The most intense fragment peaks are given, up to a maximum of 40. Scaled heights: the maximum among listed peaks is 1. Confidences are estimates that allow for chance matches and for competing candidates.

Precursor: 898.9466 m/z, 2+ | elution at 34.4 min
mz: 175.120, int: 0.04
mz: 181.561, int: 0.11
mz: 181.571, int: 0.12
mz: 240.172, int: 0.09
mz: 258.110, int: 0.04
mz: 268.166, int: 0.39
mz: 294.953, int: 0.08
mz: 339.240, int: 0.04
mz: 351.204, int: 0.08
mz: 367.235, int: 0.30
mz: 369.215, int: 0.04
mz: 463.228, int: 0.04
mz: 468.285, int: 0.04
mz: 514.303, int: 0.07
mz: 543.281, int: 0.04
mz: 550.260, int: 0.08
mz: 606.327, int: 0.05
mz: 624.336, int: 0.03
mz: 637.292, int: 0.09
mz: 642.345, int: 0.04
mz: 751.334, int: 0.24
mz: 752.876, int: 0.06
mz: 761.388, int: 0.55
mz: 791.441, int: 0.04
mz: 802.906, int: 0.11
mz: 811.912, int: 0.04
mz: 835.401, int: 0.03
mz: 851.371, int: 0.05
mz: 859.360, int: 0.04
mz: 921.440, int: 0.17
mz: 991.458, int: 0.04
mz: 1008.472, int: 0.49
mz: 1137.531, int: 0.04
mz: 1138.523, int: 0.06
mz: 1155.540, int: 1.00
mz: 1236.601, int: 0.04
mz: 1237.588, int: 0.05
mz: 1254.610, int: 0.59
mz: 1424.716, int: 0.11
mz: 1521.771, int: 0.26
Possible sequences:
- SSTPK[+42.0106]VFSK[+42.0106]NSSSNSR, probability 0.90
Mods: acetylation on K5 and acetylation on K9
Elemental formula: C74H121N23O29
Calculated monoisotopic mass: 1795.8701 Da
Protein match: S-adenosyl-L-methionine-dependent tRNA 4-demethylwyosine synthase (TYW1, Q08960)
Position in protein: 157-172
Protein's organism: Saccharomyces cerevisiae
Precursor neutral mass: 1795.879 Da
Residues whose order the peaks leave open: S13-S15
Fragment matches: y1 at 175.120, internal PK[+42.0106]-CO at 240.172, b3-H2O at 258.110, internal PK[+42.0106] at 268.166, internal TPK[+42.0106]-H2O at 351.204, internal PK[+42.0106]V at 367.235, internal TPK[+42.0106] at 369.215, y4 at 463.228, internal TPK[+42.0106]V at 468.285, internal PK[+42.0106]VF at 514.303, b5 at 543.281, y5 at 550.260, b6-H2O at 624.336, y6 at 637.292, b6 at 642.345, y7 at 751.334, y13-NH3²⁺ at 752.876, y13²⁺ at 761.388, y14-H2O²⁺ at 802.906, y14²⁺ at 811.912, y8 at 921.440, y9 at 1008.472, y10-H2O at 1137.531, y10-NH3 at 1138.523, y10 at 1155.540, y11-H2O at 1236.601, y11-NH3 at 1237.588, y11 at 1254.610, y12 at 1424.716, y13 at 1521.771

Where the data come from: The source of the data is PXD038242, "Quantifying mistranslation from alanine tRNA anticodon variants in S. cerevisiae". Sample organism: Saccharomyces cerevisiae. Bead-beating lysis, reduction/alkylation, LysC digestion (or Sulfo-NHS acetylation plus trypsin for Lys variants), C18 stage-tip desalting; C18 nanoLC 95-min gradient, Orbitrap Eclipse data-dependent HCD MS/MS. Recorded for this sample: material: cells; medium: medium lacking leucine and uracil. Proteins were cut into peptides with trypsin. Instrument: Orbitrap Eclipse (fragmentation by HCD).